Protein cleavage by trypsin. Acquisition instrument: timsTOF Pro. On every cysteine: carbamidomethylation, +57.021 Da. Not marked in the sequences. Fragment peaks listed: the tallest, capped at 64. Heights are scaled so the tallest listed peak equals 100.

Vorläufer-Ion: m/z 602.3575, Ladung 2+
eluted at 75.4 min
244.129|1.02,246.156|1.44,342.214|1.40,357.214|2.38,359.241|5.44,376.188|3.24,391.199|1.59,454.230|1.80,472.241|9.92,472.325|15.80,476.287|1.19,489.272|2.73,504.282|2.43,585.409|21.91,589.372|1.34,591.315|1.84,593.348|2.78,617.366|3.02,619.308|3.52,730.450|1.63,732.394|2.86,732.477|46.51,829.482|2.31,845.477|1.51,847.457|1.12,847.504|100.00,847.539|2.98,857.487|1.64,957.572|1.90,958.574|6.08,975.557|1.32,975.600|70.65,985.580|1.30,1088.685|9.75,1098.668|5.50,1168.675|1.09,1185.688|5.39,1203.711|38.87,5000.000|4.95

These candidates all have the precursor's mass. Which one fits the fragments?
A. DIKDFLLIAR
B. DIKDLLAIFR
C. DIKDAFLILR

Chosen: A (DIKDFLLIAR).

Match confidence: 0.99
Assignments: int. KD at 244.129, y2 at 246.156, y3-17 at 342.214, b3 at 357.214, y3 at 359.241, int. DFL at 376.188, int. KDF at 391.199, b4-18 at 454.230, b4 at 472.241, y4 at 472.325, int. DFLL at 489.272, int. IKDF at 504.282, y5 at 585.409, a5 at 591.315, prec-18(2+) at 593.348, b5 at 619.308, b6 at 732.394, y6 at 732.477, b7 at 845.477, y7 at 847.504, y8 at 975.600, y9 at 1088.685, prec at 1203.711